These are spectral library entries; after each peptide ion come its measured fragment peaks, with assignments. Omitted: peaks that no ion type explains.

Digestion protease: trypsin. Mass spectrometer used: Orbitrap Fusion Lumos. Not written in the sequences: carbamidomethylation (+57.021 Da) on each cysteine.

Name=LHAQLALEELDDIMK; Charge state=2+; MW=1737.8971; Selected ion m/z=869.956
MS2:
m=110.071 i=23 "immonium H"
m=129.102 i=8 "y1-H2O"
m=130.086 i=6 "y1-NH3"
m=147.113 i=16 "y1"
m=185.128 i=4 "internal LA"
m=200.103 i=5 "internal AQ"
m=209.103 i=13 "internal HA"
m=223.155 i=23 "a2"
m=243.133 i=5 "internal LE"
m=251.150 i=100 "b2"
m=278.152 i=22 "y2"
m=304.174 i=5 "b3-H2O"
m=313.187 i=7 "internal AQL"
m=322.186 i=44 "b3"
m=337.162 i=6 "internal HAQ"
m=344.144 i=10 "internal LDD"
m=372.175 i=6 "internal LEE"
m=384.224 i=4 "internal AQLA"
m=391.238 i=12 "y3"
m=422.249 i=6 "a4"
m=443.210 i=6 "internal ALEE"
m=450.245 i=24 "b4"
m=473.189 i=5 "internal ELDD"
m=506.262 i=12 "y4"
m=563.329 i=14 "b5"
m=606.372 i=5 "a6"
m=621.291 i=10 "y5"
m=634.366 i=20 "b6"
m=734.373 i=10 "y6"
m=747.450 i=11 "b7"
m=863.416 i=11 "y7"
m=876.488 i=7 "b8"
m=992.466 i=13 "y8"
m=1005.540 i=10 "b9"
m=1105.541 i=17 "y9"
m=1176.576 i=29 "y10"
m=1289.659 i=14 "y11"
m=1348.661 i=11 "b12"
m=1400.695 i=6 "y12-NH3"
m=1417.711 i=4 "y12"
m=1488.757 i=25 "y13"
m=1625.819 i=12 "y14"
Est. probability: 99%

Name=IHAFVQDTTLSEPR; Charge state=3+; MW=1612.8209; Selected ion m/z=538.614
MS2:
m=101.071 i=11 "immonium Q"
m=110.071 i=9 "immonium H"
m=120.081 i=5 "immonium F"
m=175.120 i=8 "y1"
m=191.117 i=5 "internal AF-CO"
m=199.071 i=4 "internal DT-H2O"
m=209.103 i=5 "internal HA"
m=217.083 i=5 "internal DT"
m=219.112 i=9 "internal AF"
m=223.155 i=6 "a2"
m=244.092 i=8 "internal QD"
m=251.150 i=42 "b2"
m=255.145 i=21 "y2-NH3"
m=272.171 i=100 "y2"
m=322.187 i=34 "b3"
m=356.170 i=6 "internal HAF"
m=401.214 i=12 "y3"
m=406.212 i=4 "b7 2+"
m=441.263 i=6 "a4"
m=455.237 i=16 "internal HAFV"
m=469.255 i=38 "b4"
m=488.245 i=93 "y4"
m=540.329 i=24 "a5"
m=568.324 i=52 "b5"
m=601.330 i=90 "y5"
m=684.361 i=4 "y6-H2O"
m=696.383 i=27 "b6"
m=702.378 i=77 "y6"
m=803.423 i=19 "y7"
m=811.412 i=35 "b7"
m=894.444 i=14 "b8-H2O"
m=900.442 i=9 "y8-H2O"
m=912.455 i=7 "b8"
m=918.451 i=26 "y8"
m=995.493 i=31 "b9-H2O"
m=1013.498 i=5 "b9"
m=1028.502 i=5 "y9-H2O"
Est. probability: 99%

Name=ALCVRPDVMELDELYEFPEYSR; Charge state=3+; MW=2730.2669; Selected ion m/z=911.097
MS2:
m=102.054 i=9 "immonium E"
m=120.080 i=10 "immonium F"
m=133.043 i=8 "immonium C(cam)"
m=136.075 i=26 "immonium Y"
m=157.133 i=12 "a2"
m=175.119 i=12 "y1"
m=245.076 i=15 "internal DE"
m=265.119 i=8 "internal YE-CO"
m=293.114 i=11 "internal YE"
m=358.159 i=15 "internal ELD"
m=425.214 i=15 "y3"
m=600.327 i=16 "b5"
m=634.285 i=10 "y5-NH3"
m=651.309 i=80 "y5"
m=700.344 i=8 "b12 2+"
m=798.373 i=83 "y6"
m=812.411 i=23 "b7"
m=909.408 i=9 "y7-H2O"
m=927.412 i=62 "y7"
m=1042.517 i=30 "b9"
m=1090.480 i=100 "y8"
m=1143.562 i=13 "a10"
m=1171.559 i=68 "b10"
m=1203.571 i=11 "y9"
m=1284.649 i=18 "b11"
m=1399.670 i=20 "b12"
m=1528.696 i=23 "b13"
Est. probability: 99%

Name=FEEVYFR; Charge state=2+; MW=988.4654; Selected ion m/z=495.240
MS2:
m=102.055 i=5 "immonium E"
m=120.081 i=100 "immonium F"
m=136.075 i=6 "immonium Y"
m=158.091 i=3 "y1-NH3"
m=175.119 i=18 "y1"
m=201.123 i=2 "internal EV-CO"
m=229.117 i=2 "internal EV"
m=249.123 i=58 "a2"
m=259.091 i=2 "internal EE"
m=277.118 i=24 "b2"
m=283.143 i=3 "internal YF-CO"
m=305.161 i=9 "y2-NH3"
m=311.140 i=3 "internal YF"
m=322.186 i=8 "y2"
m=392.181 i=2 "internal EVY"
m=406.159 i=6 "b3"
m=468.225 i=5 "y3-NH3"
m=485.250 i=28 "y3"
m=584.318 i=32 "y4"
m=695.350 i=12 "y5-H2O"
m=713.360 i=92 "y5"
m=824.390 i=11 "y6-H2O"
m=842.403 i=44 "y6"
Est. probability: 99%

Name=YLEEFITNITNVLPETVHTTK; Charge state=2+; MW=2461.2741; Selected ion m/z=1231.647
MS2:
m=110.071 i=4 "immonium H"
m=120.080 i=5 "immonium F"
m=136.076 i=14 "immonium Y"
m=215.138 i=4 "internal IT"
m=216.099 i=5 "internal TN"
m=239.113 i=8 "internal HT"
m=241.082 i=4 "internal EE-H2O"
m=243.134 i=7 "internal LE"
m=248.159 i=4 "y2"
m=249.159 i=22 "a2"
m=259.092 i=11 "internal EE"
m=277.118 i=8 "internal EF"
m=277.154 i=22 "b2"
m=328.150 i=6 "internal PET"
m=344.194 i=4 "internal FIT-H2O"
m=349.208 i=9 "y3"
m=362.207 i=4 "internal FIT"
m=372.177 i=12 "internal LEE"
m=388.150 i=6 "internal EEF-H2O"
m=406.158 i=13 "internal EEF"
m=468.258 i=13 "y4-H2O"
m=486.266 i=40 "y4"
m=507.246 i=8 "a4"
m=535.242 i=16 "b4"
m=564.277 i=9 "internal PETVH"
m=585.335 i=8 "y5"
m=654.309 i=8 "a5"
m=665.326 i=4 "internal PETVHT"
m=682.308 i=16 "b5"
m=686.381 i=9 "y6"
m=767.398 i=6 "a6"
m=795.395 i=3 "b6"
m=894.461 i=13 "y8-H2O"
m=912.475 i=100 "y8"
m=1025.557 i=36 "y9"
m=1238.670 i=16 "y11"
m=1339.725 i=37 "y12"
m=1452.805 i=12 "y13"
m=1566.847 i=11 "y14"
m=1667.897 i=20 "y15"
Est. probability: 99%